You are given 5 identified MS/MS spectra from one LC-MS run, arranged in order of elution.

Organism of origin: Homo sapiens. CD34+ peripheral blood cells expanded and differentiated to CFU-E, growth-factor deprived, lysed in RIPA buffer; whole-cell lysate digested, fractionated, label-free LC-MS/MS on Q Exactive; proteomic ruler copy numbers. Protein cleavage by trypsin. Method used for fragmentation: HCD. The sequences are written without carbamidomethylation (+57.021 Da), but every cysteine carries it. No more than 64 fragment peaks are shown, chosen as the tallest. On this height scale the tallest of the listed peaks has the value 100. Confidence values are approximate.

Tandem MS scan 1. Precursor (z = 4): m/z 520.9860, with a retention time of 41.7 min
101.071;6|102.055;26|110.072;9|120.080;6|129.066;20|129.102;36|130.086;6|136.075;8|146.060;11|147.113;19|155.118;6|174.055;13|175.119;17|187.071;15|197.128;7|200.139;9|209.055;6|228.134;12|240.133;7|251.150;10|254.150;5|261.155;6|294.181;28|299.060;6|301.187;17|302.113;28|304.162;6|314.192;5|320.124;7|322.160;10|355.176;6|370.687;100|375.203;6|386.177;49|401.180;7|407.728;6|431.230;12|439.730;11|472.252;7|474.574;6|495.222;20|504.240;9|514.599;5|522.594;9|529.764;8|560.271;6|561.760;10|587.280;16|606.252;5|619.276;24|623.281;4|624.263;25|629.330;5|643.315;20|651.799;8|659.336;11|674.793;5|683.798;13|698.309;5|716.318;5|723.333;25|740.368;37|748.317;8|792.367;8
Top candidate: QKNTNEEDDEVREAM[Oxidation]TR
Reliability: 90%
Protein match: Double-strand break repair protein MRE11 (MRE11, P49959); Position in protein: 509-525; Neutral mass: 2079.915 Da
Peaks accounted for:
175.119 → y1
623.281 → y5
439.730 → y7^2
561.760 → y9^2
619.276 → y10^2
683.798 → y11^2
748.317 → y12^2
472.252 → b4
606.252 → y5-NH3
407.728 → y7-CH4SO^2
529.764 → y9-CH4SO^2
587.280 → y10-CH4SO^2
651.799 → y11-CH4SO^2
674.793 → y11-H2O^2
716.318 → y12-CH4SO^2
240.133 → b2-NH3
120.080 → b2-H2O^2
698.309 → b6-NH3
101.071 → a1
102.055 → imm. E

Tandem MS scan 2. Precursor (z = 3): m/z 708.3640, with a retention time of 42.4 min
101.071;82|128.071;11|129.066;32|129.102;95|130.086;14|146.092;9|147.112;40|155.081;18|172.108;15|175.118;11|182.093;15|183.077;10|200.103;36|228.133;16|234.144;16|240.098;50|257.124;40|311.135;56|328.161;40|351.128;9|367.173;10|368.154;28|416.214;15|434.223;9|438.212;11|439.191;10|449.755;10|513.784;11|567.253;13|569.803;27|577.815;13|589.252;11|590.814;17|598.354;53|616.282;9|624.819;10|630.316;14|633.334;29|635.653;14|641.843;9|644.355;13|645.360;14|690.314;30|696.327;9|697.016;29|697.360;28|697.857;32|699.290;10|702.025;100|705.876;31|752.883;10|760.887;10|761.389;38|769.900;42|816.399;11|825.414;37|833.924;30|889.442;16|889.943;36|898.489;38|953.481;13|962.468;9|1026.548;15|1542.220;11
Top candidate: QAQQQQQQQQGSRPPGLSK as its M+1 isotope
Reliability: 90%
Protein match: MAX gene-associated protein (MGA, Q8IWI9); Position in protein: 972-990; Neutral mass: 2122.070 Da (M+1 peak)
Peaks accounted for:
147.112 → y1
234.144 → y2
598.354 → y6
449.755 → y9^2
513.784 → y10^2
577.815 → y11^2
641.843 → y12^2
705.876 → y13^2
769.900 → y14^2
833.924 → y15^2
200.103 → b2
328.161 → b3
129.102 → y1-H2O
130.086 → y1-NH3
633.334 → y12-NH3^2
697.360 → y13-NH3^2
760.887 → y14-H2O^2
761.389 → y14-NH3^2
825.414 → y15-NH3^2
889.442 → y16-NH3^2
953.481 → y17-NH3^2
182.093 → b2-H2O
183.077 → b2-NH3
311.135 → b3-NH3
438.212 → b4-H2O
439.191 → b4-NH3
567.253 → b5-NH3
101.071 → a1
172.108 → a2
702.025 → parent-H2O^3
155.081 → internal PG
257.124 → internal QQ
697.857 → y13-NH3^2 iso1
889.943 → y16-NH3^2 iso1

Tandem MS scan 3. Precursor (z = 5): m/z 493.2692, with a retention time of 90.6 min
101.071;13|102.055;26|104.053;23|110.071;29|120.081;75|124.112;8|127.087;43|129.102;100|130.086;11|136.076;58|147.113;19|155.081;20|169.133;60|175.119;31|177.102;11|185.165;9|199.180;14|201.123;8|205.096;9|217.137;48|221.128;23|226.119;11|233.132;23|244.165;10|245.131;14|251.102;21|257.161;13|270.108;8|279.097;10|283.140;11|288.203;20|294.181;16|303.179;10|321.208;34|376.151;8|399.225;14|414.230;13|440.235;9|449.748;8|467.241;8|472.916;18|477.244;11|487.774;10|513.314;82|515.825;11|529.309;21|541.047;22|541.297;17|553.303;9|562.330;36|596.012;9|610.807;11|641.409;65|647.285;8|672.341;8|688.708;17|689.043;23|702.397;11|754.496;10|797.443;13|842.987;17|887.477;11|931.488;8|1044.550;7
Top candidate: IMGPN[Deamidated]YTPGKKEDLYLKPIQR
Reliability: 95%
Protein match: Elongation factor 2 (EEF2, P13639); Position in protein: 429-449; Neutral mass: 2461.310 Da
Peaks accounted for:
175.119 → y1
303.179 → y2
513.314 → y4
257.161 → y4^2
641.409 → y5
321.208 → y5^2
754.496 → y6
515.825 → y8^2
842.987 → y14^2
562.330 → y14^3
596.012 → y15^3
688.708 → y17^3
245.131 → b2
217.137 → a2
270.108 → internal GPN[Deamidated]
376.151 → internal PN[Deamidated]Y
101.071 → imm. Q
102.055 → imm. E
104.053 → imm. M
136.076 → imm. Y
689.043 → y17^3 iso1

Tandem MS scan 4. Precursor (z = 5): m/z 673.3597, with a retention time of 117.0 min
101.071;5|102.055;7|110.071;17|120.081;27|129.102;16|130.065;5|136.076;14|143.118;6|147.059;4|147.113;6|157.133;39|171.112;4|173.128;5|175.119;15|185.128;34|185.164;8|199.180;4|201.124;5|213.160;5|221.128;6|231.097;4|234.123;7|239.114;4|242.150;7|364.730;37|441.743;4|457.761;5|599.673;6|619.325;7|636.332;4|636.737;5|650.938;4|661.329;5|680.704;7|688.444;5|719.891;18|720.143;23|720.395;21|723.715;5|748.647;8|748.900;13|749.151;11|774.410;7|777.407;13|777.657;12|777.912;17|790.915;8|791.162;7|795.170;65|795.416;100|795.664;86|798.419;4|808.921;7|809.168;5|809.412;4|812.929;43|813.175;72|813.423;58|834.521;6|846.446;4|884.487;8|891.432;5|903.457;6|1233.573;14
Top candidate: LAADDFRLKYENEVALRQSVEADINGLRR as its M+1 isotope
Reliability: 90%
Protein match: Keratin, type I cytoskeletal 10 (KRT10, P13645); Position in protein: 229-257; Neutral mass: 3361.762 Da (M+1 peak)
Peaks accounted for:
175.119 → y1
364.730 → y6^2
457.761 → y8^2
599.673 → y16^3
680.704 → y18^3
723.715 → y19^3
636.332 → y27^5
185.128 → b2
748.900 → y13-NH3^2
157.133 → a2
101.071 → imm. Q
102.055 → imm. E
120.081 → imm. F
136.076 → imm. Y

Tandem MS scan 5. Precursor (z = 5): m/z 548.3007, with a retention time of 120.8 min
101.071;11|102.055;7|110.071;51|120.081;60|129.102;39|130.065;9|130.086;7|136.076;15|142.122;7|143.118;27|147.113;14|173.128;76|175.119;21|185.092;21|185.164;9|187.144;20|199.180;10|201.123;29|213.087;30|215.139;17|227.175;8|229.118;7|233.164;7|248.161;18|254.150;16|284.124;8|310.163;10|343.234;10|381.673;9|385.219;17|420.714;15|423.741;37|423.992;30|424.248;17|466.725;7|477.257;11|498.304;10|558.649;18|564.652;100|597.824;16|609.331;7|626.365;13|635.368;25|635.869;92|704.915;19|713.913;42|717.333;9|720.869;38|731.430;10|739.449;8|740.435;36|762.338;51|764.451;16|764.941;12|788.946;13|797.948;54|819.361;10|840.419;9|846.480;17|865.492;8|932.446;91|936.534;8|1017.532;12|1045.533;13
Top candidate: FDREVDIGIPDATGRLEILQIHTK as its M+1 isotope
Reliability: 90%
Protein match: Transitional endoplasmic reticulum ATPase (VCP, P55072); Position in protein: 363-386; Neutral mass: 2736.467 Da (M+1 peak)
Peaks accounted for:
147.113 → y1
248.161 → y2
385.219 → y3
498.304 → y4
626.365 → y5
739.449 → y6
704.915 → y12^2
740.435 → y13^2
797.948 → y14^2
846.480 → y15^2
564.652 → y15^3
762.338 → b6
381.673 → b6^2
932.446 → b8
466.725 → b8^2
1045.533 → b9
129.102 → y1-H2O
130.086 → y1-NH3
609.331 → y5-NH3
731.430 → y13-H2O^2
788.946 → y14-H2O^2
1017.532 → a9
185.092 → internal PD-CO
199.180 → internal IL-CO
201.123 → internal EV-CO
213.087 → internal PD
227.175 → internal IL
229.118 → internal EV
284.124 → internal PDA
101.071 → imm. Q
102.055 → imm. E
110.071 → imm. H
120.081 → imm. F